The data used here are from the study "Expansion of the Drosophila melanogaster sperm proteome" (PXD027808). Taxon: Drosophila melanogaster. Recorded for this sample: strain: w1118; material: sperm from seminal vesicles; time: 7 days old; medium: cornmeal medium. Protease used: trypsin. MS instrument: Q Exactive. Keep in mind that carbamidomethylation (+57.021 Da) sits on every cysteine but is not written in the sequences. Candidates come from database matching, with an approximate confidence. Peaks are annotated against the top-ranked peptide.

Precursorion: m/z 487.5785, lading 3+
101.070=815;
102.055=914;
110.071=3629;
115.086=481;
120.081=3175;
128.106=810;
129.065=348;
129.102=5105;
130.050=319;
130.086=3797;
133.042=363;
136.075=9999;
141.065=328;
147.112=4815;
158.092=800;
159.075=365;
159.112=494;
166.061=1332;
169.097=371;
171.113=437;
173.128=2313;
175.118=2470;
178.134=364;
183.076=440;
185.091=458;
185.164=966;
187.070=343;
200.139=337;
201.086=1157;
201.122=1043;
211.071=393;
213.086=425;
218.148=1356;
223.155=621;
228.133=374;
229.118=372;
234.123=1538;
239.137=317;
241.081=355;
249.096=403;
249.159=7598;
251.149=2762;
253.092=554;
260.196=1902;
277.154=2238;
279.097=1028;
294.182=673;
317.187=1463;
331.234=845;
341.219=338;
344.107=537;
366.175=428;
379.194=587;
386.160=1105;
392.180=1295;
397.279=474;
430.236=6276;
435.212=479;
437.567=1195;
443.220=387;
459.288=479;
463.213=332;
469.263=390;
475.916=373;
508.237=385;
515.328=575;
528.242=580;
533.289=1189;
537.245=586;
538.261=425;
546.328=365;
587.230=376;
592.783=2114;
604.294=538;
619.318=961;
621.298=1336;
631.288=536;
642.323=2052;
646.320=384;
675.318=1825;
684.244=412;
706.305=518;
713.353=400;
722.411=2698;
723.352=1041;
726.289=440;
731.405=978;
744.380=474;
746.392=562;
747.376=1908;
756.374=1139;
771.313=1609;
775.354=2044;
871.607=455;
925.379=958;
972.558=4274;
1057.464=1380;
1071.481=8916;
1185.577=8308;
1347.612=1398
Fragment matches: {"y1": 147.112, "y2": 260.196, "y4": 459.288, "y5": 619.318, "y6": 756.374, "y7^2+": 443.220, "y9": 1071.481, "y10^2+": 592.783, "y11": 1347.612, "b2": 277.154, "b9^2+": 537.245, "y1-H2O": 129.102, "y1-NH3": 130.086, "b9-H2O^2+": 528.242, "a2": 249.159, "internal YLGE": 463.213, "immonium Q": 101.070, "immonium E": 102.055, "immonium H": 110.071, "immonium C(cam)": 133.042, "immonium Y": 136.075}
Peptide call: IYLGEEHCAQIK (confidence 99%)
Calculated monoisotopic mass: 1459.7129 Da
Precursor error: +0.5 ppm
Cleavages seen: 10 of 11
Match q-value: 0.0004
From protein: Uncharacterized protein, isoform B (Dmel\CG15824, Q9VPV1)
Position in protein: 442-453
Neutral mass: 1459.714 Da
Residues the ladder does not order: G4-E5